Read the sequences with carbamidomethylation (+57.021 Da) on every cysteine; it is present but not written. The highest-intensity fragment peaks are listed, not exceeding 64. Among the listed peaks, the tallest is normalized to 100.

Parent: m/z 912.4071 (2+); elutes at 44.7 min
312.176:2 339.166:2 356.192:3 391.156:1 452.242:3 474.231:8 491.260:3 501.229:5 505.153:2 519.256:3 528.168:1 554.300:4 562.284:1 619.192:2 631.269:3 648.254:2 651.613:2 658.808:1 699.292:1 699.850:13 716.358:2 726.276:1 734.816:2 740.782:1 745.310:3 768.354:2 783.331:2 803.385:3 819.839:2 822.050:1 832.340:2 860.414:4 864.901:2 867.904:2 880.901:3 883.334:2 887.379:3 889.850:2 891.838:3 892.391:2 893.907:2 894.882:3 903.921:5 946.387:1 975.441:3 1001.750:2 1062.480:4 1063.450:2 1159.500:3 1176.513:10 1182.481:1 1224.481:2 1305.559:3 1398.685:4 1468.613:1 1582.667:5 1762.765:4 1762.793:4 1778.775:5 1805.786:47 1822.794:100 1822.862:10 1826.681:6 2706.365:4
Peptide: QLNYENSDGSYTTFGK
Certainty: 99%
Modified residues: none
Mass error: -0.7 ppm
Explained intensity: 19%
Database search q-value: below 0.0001
Residues the ladder does not order: Q1-L2, Y11-K16
Assigned peaks:
m/z 1176.513: y11
m/z 1582.667: y14
m/z 1062.480: y10
m/z 860.414: y8
m/z 745.310: b6-17
m/z 491.260: a4
m/z 519.256: b4
m/z 1159.500: y11-17
m/z 356.192: b3
m/z 803.385: y7
m/z 631.269: b5-17
m/z 975.441: y9
m/z 1305.559: y12
m/z 339.166: b3-17
m/z 734.816: y13^2
m/z 716.358: y6
m/z 832.340: b7-17
m/z 783.331: y14-17^2
m/z 1468.613: y13
m/z 946.387: b8-18

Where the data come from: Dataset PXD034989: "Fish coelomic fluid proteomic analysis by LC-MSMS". Digestion enzyme: trypsin. Recorded on timsTOF Pro.